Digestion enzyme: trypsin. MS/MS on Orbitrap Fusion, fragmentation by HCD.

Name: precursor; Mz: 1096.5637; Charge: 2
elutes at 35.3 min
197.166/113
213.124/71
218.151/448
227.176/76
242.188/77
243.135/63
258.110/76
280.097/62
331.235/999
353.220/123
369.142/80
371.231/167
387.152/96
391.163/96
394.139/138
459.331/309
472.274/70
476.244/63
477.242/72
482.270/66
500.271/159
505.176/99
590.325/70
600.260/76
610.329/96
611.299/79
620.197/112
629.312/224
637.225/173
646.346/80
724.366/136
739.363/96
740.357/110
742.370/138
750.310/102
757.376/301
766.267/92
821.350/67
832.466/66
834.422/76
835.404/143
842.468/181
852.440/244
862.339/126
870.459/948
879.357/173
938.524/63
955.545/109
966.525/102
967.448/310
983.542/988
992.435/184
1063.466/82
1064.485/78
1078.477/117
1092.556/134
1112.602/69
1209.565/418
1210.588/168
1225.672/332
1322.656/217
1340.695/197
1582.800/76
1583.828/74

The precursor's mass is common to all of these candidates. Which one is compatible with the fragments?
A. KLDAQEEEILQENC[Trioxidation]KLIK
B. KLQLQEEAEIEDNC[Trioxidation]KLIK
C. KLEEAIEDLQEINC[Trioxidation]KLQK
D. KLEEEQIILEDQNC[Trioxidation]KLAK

It is D, KLEEEQIILEDQNC[Trioxidation]KLAK.

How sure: good
Ion assignments: 218.15 y2 | 331.24 y3 | 459.33 y4 | 610.33 y5 | 724.37 y6 | 852.44 y7 | 967.45 y8 | 1209.57 y10 | 1322.66 y11 | 242.19 b2 | 371.23 b3 | 500.27 b4 | 629.31 b5 | 757.38 b6 | 870.46 b7 | 983.54 b8 | 1225.67 b10 | 1340.70 b11 | 1582.80 b13 | 835.40 y7-NH3 | 1078.48 y9-H2O | 353.22 b3-H2O | 482.27 b4-H2O | 611.30 b5-H2O | 739.36 b6-H2O | 740.36 b6-NH3 | 966.53 b8-NH3 | 472.27 a4 | 842.47 a7 | 955.55 a8 | 227.18 internal-II | 243.14 internal-LE | 258.11 internal-EQ | 280.10 internal-C[Trioxidation]K | 369.14 internal-EEQ-H2O | 387.15 internal-EEQ | 394.14 internal-NC[Trioxidation]K